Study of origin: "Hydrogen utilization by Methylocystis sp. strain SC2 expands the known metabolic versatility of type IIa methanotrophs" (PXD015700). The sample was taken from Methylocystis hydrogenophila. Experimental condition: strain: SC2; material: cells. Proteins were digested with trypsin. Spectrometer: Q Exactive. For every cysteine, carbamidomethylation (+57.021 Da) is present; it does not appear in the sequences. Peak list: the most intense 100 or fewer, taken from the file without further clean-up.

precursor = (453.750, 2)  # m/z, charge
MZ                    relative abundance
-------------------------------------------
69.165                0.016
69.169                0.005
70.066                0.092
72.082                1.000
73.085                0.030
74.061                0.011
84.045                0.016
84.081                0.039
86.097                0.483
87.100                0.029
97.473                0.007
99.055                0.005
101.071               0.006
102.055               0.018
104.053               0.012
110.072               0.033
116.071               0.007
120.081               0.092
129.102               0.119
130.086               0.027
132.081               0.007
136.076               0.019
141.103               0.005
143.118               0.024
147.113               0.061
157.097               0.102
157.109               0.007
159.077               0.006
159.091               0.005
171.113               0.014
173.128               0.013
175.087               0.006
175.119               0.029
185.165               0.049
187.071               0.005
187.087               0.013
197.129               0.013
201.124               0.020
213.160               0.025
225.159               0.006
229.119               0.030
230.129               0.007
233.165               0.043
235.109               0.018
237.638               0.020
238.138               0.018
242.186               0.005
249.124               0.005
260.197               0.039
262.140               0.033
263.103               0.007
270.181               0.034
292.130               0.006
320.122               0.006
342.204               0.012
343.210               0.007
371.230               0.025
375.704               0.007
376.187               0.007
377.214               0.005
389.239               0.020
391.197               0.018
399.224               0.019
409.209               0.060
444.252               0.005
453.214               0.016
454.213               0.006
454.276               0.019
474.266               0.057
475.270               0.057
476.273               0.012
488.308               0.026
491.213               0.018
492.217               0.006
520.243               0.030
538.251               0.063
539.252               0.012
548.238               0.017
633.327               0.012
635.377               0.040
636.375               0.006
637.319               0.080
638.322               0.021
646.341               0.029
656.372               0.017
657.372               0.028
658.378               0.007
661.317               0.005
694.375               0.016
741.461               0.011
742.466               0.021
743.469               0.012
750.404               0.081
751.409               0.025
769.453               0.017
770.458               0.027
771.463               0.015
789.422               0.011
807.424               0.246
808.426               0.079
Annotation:
72.082  immonium V
86.097  immonium L/I
807.424  y7+
129.102  a2+
157.097  b2+
120.081  immonium F
750.404  y6+
808.426  y7+ isotope
147.113  y1+
635.377  y5+
260.197  y2+
84.081  immonium K-NH3
73.085  immonium V isotope
229.119  int. VE
87.100  immonium L/I isotope
130.086  y1-NH3+
488.308  y4+
371.230  y3-H2O+
751.409  y6+ isotope
201.124  int. VE-CO
389.239  y3+
235.109  int. N[Deamidated]F-CO
491.213  int. N[Deamidated]FVE
102.055  immonium E
84.045  immonium E-H2O
342.204  int. VEI
789.422  y7-H2O+
263.103  int. N[Deamidated]F
376.187  int. FVE
375.704  y6++
320.122  int. GN[Deamidated]F
636.375  y5+ isotope
492.217  int. N[Deamidated]FVE isotope
242.186  y2-H2O+
Proposed sequence: VGN[Deamidated]FVEIK
ID confidence: 99%
Theoretical neutral mass: 905.4858 Da
Matched intensity: 67%
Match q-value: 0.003
Residues whose order the peaks leave open: none